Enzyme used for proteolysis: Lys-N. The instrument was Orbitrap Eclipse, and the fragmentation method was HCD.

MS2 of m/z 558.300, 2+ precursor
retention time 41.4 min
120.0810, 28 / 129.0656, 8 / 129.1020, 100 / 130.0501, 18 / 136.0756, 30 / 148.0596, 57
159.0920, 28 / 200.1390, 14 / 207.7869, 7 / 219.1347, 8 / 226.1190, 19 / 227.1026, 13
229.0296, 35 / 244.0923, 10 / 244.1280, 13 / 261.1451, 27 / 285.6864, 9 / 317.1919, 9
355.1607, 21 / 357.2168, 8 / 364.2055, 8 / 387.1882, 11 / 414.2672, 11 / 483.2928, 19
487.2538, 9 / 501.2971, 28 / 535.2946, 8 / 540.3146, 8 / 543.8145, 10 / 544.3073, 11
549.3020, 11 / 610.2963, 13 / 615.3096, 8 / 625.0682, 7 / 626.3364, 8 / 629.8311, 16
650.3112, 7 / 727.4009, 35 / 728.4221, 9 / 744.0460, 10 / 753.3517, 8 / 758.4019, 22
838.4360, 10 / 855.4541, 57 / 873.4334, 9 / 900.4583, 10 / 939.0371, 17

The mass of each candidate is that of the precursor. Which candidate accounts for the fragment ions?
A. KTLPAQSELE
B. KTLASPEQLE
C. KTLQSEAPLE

B, KTLASPEQLE. Looking at matched b and y ions, we get 3 for A, 8 for B and 4 for C.

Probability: 0.99
Peak identities: 148.0596 [y1], 261.1451 [y2], 615.3096 [y5], 414.2672 [b4], 501.2971 [b5], 727.4009 [b7], 364.2055 [b7(2+)], 855.4541 [b8], 130.0501 [y1-H2O], 483.2928 [b5-H2O], 838.4360 [b8-NH3], 549.3020 [parent-H2O(2+)], 355.1607 [int. PEQ]